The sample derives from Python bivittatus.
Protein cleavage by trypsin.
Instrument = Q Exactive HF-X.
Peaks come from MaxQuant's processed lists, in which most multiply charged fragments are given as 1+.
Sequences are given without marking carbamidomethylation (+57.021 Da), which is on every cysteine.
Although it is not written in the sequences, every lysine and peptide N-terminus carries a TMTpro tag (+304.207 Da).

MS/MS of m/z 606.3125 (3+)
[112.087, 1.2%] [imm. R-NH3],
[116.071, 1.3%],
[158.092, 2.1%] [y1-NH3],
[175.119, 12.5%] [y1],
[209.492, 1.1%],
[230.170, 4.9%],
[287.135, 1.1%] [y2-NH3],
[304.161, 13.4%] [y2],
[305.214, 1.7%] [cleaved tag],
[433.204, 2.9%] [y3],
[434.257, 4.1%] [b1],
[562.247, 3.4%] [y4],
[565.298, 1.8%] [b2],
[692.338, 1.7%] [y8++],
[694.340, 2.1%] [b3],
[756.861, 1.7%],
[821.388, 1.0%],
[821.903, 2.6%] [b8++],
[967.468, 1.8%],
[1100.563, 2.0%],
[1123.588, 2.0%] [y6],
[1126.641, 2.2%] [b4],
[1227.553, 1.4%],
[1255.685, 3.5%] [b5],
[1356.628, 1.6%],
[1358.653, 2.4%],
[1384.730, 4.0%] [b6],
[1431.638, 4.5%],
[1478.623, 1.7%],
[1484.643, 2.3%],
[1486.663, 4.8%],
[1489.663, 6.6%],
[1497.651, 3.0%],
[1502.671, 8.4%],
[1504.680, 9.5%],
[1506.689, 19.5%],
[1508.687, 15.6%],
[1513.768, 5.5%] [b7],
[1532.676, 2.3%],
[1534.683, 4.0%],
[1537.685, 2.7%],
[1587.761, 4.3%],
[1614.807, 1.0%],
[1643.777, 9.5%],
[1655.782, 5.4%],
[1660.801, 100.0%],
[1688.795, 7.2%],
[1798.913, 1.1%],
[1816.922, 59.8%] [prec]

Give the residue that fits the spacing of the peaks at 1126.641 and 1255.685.
The gap comes to 129.044. The residue that fits is glutamate (E), residue mass 129.043.

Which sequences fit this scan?
EMEKEEEER
Confidence in the match: almost certain, 99%

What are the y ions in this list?
y1, y2, y3, y4, y6 and y8.

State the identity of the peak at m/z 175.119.
Ion: y1. m/z: 175.119. Corresponds to the last residue (R), charge 1+.

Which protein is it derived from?
Troponin I, cardiac muscle (TNNI3, A0A9F2WJI2), residues 93 to 101.